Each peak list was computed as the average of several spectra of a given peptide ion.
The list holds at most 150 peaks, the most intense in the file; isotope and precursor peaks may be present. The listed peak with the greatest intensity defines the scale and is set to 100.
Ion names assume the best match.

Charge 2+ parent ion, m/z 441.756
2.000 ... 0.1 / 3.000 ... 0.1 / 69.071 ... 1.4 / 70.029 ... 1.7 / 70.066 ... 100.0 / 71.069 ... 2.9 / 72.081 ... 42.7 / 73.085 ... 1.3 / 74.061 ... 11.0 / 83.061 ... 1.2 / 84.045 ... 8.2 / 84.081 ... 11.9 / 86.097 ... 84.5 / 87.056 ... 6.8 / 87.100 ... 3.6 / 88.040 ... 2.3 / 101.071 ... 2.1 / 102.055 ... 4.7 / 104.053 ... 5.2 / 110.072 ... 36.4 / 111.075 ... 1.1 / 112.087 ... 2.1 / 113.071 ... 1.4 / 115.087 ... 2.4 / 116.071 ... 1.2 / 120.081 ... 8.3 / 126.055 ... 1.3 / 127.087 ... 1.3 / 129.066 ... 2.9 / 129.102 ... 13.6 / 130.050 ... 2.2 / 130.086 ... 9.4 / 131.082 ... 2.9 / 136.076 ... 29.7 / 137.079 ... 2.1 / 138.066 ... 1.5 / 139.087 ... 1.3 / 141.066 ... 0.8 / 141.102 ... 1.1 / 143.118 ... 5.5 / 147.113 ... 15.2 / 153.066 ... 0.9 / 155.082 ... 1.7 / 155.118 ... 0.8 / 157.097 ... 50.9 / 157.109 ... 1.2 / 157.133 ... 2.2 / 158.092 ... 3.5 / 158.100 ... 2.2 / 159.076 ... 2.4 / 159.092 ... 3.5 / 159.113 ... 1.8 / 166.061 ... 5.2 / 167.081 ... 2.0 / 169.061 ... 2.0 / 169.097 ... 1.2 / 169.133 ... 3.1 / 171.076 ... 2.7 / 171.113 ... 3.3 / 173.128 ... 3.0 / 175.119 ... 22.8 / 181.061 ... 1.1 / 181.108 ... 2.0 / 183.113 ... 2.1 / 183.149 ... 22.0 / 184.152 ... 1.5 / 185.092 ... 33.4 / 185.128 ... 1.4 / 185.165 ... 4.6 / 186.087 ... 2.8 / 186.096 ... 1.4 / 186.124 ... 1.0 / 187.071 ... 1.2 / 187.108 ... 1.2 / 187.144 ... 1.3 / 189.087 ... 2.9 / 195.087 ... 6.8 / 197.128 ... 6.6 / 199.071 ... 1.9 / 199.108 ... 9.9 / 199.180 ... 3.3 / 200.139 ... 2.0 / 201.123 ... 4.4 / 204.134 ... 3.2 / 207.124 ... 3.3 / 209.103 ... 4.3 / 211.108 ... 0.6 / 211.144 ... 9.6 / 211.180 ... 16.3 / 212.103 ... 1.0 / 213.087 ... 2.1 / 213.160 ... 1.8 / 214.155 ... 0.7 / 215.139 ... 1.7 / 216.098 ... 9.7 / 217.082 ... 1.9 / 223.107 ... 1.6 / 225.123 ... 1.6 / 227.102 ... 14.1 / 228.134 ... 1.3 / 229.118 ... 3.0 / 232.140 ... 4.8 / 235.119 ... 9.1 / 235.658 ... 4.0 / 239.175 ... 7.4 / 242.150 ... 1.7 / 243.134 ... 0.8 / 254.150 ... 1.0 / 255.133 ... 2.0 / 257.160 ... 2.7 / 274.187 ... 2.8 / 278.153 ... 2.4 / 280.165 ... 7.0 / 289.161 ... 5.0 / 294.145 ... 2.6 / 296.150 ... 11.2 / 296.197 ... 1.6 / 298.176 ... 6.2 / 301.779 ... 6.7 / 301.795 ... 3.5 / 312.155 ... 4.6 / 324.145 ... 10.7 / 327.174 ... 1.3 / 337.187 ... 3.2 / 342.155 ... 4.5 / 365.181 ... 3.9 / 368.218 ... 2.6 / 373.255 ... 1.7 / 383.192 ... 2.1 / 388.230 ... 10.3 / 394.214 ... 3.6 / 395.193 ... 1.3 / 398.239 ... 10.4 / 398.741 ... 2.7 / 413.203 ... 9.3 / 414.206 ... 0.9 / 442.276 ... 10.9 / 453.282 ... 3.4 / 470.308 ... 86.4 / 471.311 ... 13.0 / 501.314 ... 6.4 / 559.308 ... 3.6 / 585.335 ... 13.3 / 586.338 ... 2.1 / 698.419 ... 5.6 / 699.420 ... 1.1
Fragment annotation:
70.066	imm. P
71.069	imm. P iso1
72.081	imm. V
73.085	imm. V iso1
86.097	imm. L/I
87.100	imm. L/I iso1
88.040	imm. D
112.087	imm. R-17
157.097	a2
157.109	y1-18
158.092	y1-17
167.081	b2-18
169.133	int. PV-28
175.119	y1
183.149	int. PL-28
184.152	int. PL-28 iso1
185.092	b2
197.128	int. PV
201.123	int. LD-28
211.144	int. PL
213.087	int. DP
229.118	int. LD
235.658	y4(2+)
257.160	y2-17
274.187	y2
280.165	b3-18
296.197	int. PVV
298.176	b3
312.155	int. DPV
373.255	y3
395.193	b4-18
398.239	y7(2+)
398.741	y7(2+) iso1
413.203	b4
414.206	b4 iso1
453.282	y4-17
470.308	y4
471.311	y4 iso1
585.335	y5
586.338	y5 iso1
698.419	y6
699.420	y6 iso1
Best hit: SPLDPVVR
How sure: 0.99
PTMs: none
Cleavages seen: 7 of 7
Protein match: Uncharacterized protein YnjA (ynjA, P76222)
Protein's organism: Escherichia coli
Order not shown by the fragments: none

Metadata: The sample was prepared from Escherichia coli. Precursor fragmentation: HCD.